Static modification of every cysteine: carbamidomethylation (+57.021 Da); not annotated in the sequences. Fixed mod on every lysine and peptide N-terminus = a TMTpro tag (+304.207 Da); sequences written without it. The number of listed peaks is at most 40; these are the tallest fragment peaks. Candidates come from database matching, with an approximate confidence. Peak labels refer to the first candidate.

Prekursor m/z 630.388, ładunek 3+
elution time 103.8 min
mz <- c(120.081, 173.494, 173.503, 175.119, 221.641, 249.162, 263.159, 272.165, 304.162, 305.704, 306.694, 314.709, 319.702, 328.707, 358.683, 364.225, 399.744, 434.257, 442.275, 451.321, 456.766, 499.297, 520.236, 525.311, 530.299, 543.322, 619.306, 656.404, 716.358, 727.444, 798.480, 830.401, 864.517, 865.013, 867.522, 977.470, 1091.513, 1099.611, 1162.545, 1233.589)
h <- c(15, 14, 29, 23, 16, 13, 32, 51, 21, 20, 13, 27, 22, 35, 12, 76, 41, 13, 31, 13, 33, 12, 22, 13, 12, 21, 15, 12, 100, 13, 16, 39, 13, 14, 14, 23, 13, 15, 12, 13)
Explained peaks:
451.321	y(1)
442.275	b(1)
221.641	b(1)++
499.297	b(2)
306.694	b(3)++
456.766	b(6)++
Peptide: HGLATQRALVSK
Reliability: long shot, 35%
Not ruled out: something else [likely, 65%]
Observed mass: 1888.142 Da

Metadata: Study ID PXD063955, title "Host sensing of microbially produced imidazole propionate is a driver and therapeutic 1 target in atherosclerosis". The sample was obtained from Mus musculus. Enzyme: trypsin. The instrument was Orbitrap Fusion, and the fragmentation method was HCD.